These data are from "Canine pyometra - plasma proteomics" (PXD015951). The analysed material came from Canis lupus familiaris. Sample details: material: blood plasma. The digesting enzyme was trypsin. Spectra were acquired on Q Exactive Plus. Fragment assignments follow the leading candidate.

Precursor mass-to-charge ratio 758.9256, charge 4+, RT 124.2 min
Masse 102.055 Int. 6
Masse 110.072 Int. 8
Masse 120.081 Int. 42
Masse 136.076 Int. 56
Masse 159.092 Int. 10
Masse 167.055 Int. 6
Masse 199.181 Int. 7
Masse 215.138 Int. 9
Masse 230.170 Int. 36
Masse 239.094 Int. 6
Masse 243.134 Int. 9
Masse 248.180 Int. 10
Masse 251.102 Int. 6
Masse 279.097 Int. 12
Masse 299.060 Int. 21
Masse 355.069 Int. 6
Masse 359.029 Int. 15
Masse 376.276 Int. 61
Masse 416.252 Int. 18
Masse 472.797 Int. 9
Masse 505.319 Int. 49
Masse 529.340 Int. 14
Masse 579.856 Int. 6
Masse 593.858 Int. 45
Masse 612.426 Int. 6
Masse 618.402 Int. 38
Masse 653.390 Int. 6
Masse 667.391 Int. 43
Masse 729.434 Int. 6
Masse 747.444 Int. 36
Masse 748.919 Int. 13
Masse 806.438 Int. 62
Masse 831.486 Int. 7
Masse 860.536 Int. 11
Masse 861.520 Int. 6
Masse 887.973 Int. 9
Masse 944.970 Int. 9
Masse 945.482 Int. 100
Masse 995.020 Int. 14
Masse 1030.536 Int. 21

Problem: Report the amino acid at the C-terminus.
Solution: K, that is, lysine.

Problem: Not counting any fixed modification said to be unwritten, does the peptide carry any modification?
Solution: Yes. The peptide carries the following: a TMT 6/10/11-plex tag on the N-terminus, a TMT 6/10/11-plex tag on K2 and a TMT 6/10/11-plex tag on K19.

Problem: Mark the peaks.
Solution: y1 +K[+229.1629] at 376.276 | y2 +E at 505.319 | y3 +L at 618.402 | y4 +E at 747.444 | y5 +I at 860.536 | b3++ +[+229.1629]-EK[+229.1629]D at 416.252 | b4++ +I at 472.797 | b5++ +L at 529.340 | b6++ +E at 593.858 | b7++ +F at 667.391 | b8++ +Y at 748.919 | b9++ +D at 806.438 | b10++ +Y at 887.973 | b11++ +D at 945.482 | b12++ +V at 995.020 | b13++ +A at 1030.536 | y4-H2O at 729.434 | int. LE-CO at 215.138 | int. LE at 243.134 | int. YD-CO at 251.102 | int. YD at 279.097 | immonium E at 102.055 | immonium F at 120.081 | immonium Y at 136.076 | tag ion at 230.170

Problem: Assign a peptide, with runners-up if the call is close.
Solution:
1) [+229.1629]-EK[+229.1629]DILEFYDYDVALIELEK[+229.1629] (0.99)

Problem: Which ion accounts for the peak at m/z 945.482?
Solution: The ion at m/z 945.482 is b11++, corresponding to the first 11 residues (EKDILEFYDYD), charge 2+.

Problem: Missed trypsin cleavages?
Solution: Count: 1. Location: after K2.